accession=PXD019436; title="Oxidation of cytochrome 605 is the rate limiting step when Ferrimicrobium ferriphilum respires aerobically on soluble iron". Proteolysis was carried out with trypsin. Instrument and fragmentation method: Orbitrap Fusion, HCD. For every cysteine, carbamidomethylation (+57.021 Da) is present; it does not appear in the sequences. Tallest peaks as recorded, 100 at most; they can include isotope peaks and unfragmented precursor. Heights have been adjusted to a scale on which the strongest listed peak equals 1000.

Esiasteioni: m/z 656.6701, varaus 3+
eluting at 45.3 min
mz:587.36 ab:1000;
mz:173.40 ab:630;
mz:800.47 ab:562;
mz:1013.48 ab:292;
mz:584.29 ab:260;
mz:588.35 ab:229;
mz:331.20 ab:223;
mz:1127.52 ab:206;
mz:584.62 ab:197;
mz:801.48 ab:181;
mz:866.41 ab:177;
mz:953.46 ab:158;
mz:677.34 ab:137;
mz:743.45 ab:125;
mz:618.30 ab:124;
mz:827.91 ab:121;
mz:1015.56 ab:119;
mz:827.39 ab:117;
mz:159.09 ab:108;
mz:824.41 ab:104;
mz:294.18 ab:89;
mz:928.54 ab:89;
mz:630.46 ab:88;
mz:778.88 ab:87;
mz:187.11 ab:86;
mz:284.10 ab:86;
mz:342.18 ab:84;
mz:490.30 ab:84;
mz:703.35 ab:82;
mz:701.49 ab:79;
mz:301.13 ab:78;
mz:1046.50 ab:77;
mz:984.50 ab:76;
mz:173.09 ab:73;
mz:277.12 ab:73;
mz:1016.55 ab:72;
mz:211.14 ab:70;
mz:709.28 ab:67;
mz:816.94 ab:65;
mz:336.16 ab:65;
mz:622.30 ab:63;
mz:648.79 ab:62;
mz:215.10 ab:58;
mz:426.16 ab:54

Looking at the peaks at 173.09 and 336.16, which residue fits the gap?
The match is tyrosine (Y): gap 163.07, residue mass 163.06.

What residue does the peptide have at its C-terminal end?
The residue is lysine (K).

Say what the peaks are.
173.09: b2
211.14: int. PL
277.12: int. FE
294.18: y5^2
336.16: b3
342.18: int. PLM
490.30: y4
587.36: y5
618.30: int. PLMFE
677.34: b6
703.35: y13-17^2
743.45: y7
800.47: y8
801.48: y8 iso1
816.94: y15^2
824.41: b7
928.54: y9
953.46: b8
984.50: parent^2
1015.56: y10

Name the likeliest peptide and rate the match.
TAYPLMFESQGGVPPFVK
Match probability: 99%
Further peaks fit a co-eluting peptide: WNFYDAWPSK, 2+, precursor 657.30. Ions: b2 301.13, y3 331.20, y7 866.41, y8 1013.48, y9 1127.52